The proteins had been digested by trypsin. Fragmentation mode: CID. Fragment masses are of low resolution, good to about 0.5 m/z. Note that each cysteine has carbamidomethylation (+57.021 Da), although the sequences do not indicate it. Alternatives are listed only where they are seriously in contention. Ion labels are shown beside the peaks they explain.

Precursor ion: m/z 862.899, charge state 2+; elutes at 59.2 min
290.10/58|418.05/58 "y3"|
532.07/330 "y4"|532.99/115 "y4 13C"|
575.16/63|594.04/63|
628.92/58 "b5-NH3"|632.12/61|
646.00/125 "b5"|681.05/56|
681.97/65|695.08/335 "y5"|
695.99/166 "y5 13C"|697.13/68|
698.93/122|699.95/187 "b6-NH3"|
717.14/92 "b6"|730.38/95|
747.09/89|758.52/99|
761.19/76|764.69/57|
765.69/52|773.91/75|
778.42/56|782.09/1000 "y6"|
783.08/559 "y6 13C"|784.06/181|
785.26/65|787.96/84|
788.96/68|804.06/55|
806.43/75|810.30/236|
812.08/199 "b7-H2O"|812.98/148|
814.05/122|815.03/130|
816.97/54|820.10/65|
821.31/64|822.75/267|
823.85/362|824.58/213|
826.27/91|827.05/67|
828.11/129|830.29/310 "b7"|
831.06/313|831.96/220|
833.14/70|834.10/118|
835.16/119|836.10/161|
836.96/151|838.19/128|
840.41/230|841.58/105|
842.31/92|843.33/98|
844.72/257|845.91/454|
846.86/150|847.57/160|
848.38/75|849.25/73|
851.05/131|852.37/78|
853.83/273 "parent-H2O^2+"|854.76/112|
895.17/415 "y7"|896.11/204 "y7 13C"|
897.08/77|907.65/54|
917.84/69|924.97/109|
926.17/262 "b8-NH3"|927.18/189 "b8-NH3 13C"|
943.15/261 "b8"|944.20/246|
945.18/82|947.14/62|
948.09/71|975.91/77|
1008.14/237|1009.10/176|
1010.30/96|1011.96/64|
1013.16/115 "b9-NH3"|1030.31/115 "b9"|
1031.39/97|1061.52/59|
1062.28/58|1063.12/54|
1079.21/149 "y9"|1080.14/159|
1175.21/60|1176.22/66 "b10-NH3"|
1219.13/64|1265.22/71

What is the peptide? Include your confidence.
ESNEWALLSYNQDR
Confidence: near certain
Alternatives: -

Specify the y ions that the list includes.
y3, y4, y5, y6, y7 and y9.

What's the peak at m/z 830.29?
m/z 830.29, ion b7, the first 7 residues (ESNEWAL), charge 1+.

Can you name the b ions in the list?
b5, b6, b7, b8 and b9.